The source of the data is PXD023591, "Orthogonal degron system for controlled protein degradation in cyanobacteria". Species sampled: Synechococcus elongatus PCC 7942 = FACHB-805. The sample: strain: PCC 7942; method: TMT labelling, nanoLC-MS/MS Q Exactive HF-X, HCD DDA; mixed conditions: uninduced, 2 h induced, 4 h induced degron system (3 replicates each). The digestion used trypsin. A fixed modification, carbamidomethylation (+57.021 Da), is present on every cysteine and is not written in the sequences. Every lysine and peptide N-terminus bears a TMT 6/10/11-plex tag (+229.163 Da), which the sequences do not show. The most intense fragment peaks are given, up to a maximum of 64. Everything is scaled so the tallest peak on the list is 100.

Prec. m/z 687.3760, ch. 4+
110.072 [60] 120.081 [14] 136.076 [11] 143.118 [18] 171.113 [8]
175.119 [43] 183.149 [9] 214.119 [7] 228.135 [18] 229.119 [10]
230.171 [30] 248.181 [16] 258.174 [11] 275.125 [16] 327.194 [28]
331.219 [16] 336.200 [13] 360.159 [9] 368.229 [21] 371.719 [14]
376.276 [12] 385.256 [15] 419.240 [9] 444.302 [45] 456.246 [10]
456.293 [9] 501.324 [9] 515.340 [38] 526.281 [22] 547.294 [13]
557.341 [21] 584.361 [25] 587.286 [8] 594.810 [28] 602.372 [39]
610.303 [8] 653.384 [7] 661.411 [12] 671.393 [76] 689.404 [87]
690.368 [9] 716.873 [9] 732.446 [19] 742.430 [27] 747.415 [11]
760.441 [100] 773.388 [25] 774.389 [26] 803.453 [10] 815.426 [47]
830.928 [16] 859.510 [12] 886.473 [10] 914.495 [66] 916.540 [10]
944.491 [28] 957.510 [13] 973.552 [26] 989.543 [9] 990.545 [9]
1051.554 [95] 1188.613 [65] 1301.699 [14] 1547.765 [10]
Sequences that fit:
- TLASSAVGGILDMIHHVEETAPLR [0.99]
Modified residues: only the fixed ones
Molecular formula: C117[13C]4H201N32[15N]O37S
Theoretical neutral mass: 2745.4686 Da
Precursor mass error: +2.3 ppm
Share of listed intensity explained: 80%
Neutral mass: 2745.475 Da
Fragment annotation:
110.072 → imm H
143.118 → internal-AV-28
171.113 → internal-AV
175.119 → y1
214.119 → internal-VGG
228.135 → internal-AVG
229.119 → internal-LD
230.171 → whole tag
275.125 → internal-HH
331.219 → b1
360.159 → internal-LDM
368.229 → y3-17
385.256 → y3
444.302 → b2
456.293 → y4
515.340 → b3
526.281 → y9(2+)
557.341 → y5
584.361 → b4-18
594.810 → y10(2+)
602.372 → b4
661.411 → a5
671.393 → b5-18
689.404 → b5
716.873 → y12(2+)
732.446 → a6
742.430 → b6-18
760.441 → b6
774.389 → y13(2+)
815.426 → y7
830.928 → y14(2+)
859.510 → b7
914.495 → y8
944.491 → y17(2+)
973.552 → b9
1051.554 → y9
1188.613 → y10
1301.699 → y11
1547.765 → y13